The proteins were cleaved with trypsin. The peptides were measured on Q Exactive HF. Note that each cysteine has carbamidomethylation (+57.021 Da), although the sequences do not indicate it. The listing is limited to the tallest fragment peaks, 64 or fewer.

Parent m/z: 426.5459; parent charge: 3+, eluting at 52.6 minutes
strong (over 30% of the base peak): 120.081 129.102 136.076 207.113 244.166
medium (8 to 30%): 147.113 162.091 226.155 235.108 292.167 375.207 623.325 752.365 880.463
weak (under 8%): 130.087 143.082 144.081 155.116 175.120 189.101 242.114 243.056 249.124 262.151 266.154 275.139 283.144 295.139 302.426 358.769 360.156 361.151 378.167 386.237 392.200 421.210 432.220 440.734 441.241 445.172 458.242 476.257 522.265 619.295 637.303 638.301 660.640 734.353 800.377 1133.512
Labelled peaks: y1 147.113, y2 244.166, y3 375.207, y4 476.257, y5 623.325, y6 752.365, y7 880.463, y7^2+ 440.734, y8^2+ 522.265, b2 235.108, y1-H2O 129.102, y1-NH3 130.087, y2-H2O 226.155, y4-H2O 458.242, y6-H2O 734.353, y7-NH3^2+ 432.220, b5-H2O 637.303, a2 207.113, int. FT 249.124, int. YK 292.167, int. EFT-H2O 360.156, int. EFT 378.167, int. YKE 421.210, Imm-F 120.081, Imm-Y 136.076
ID: SFYKEFTMPK, 0.99
Elemental formula: C61H88N12O16S
Precursor error: -0.3 ppm
Intensity explained: 86%
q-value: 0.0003
Observed mass: 1276.616 Da
Residues the ladder does not order: S1-F2